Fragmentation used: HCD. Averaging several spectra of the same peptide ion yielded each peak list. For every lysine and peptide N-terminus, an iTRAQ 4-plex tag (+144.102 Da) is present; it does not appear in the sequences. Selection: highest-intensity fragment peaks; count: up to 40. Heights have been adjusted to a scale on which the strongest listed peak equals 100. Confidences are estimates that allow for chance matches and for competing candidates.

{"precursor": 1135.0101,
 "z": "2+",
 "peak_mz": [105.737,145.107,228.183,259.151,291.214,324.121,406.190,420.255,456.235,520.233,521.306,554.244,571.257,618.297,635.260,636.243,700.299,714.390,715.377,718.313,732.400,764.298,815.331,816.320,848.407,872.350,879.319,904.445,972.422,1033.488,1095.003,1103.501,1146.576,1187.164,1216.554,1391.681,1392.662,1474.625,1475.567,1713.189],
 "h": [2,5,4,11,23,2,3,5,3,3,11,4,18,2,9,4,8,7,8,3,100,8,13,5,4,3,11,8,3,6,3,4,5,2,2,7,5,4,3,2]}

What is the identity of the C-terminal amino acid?
Lysine, written K.

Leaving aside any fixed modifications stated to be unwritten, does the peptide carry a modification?
Yes. The peptide carries the following: oxidation on M2.

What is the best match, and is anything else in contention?
NM[+15.9949]NDENGSTIEGDPNTEK - 0.99

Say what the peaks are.
291.214: y1 | 420.255: y2 | 521.306: y3 | 732.400: y5 | 904.445: y7 | 1033.488: y8 | 1146.576: y9 | 1391.681: y12 | 259.151: b1 | 406.190: b2 | 520.233: b3 | 635.260: b4 | 764.298: b5 | 714.390: y5-H2O | 715.377: y5-NH3 | 456.235: b3-CH4SO | 571.257: b4-CH4SO | 700.299: b5-CH4SO | 145.107: intact tag | 1392.662: y12 isotope